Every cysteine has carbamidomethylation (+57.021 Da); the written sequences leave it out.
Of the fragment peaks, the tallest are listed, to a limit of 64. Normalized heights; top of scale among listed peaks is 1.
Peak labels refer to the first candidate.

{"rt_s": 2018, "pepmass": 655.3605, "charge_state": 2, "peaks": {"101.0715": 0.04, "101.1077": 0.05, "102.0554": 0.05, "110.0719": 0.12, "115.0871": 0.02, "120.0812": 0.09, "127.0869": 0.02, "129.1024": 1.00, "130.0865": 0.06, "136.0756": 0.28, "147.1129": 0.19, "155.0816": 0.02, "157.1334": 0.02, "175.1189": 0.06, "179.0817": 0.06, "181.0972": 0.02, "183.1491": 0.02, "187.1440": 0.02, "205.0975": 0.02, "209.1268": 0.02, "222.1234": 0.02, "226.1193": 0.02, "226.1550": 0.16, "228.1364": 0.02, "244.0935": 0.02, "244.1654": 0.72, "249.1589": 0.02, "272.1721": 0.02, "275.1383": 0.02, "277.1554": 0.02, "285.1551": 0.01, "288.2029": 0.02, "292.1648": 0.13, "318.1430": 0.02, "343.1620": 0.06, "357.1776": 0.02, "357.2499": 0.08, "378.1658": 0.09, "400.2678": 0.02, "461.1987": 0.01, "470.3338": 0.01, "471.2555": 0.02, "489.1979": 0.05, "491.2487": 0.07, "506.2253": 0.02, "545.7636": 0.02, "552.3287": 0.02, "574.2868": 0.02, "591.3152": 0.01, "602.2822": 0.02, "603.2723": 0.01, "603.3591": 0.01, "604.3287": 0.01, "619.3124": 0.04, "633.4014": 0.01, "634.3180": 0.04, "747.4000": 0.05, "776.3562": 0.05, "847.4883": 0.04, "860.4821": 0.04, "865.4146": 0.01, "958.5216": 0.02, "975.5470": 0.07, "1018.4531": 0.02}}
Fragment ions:
y1 +K 147.11
y2 +P 244.17
y3 +L 357.25
y4 +L 470.33
y5 +Y 633.40
y7 +DV 847.49
y8 +Q 975.55
y9²⁺ +K 552.33
y1-H2O 129.10
y1-NH3 130.09
y2-H2O 226.16
y8-NH3 958.52
b2-NH3 318.14
a1 179.08
int QDV 343.16
int DVY 378.17
int KQDV 471.26
int DVYL 491.25
int QDVY 506.23
imm(Q) 101.07
imm(K) 101.11
imm(Y) 136.08
Proposed sequence: [Carbamyl]-YKQDVYLLPK
Estimated confidence: confident, 99%
PTMs: carbamylation on the N-terminus
Monoisotopic mass: 1308.7078 Da
Error: -1.0 ppm
Share of listed intensity explained: 71%
Measured neutral mass: 1308.706 Da

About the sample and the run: The sample was sourced from Homo sapiens. Proteolysis was carried out with trypsin. Fragmented by HCD.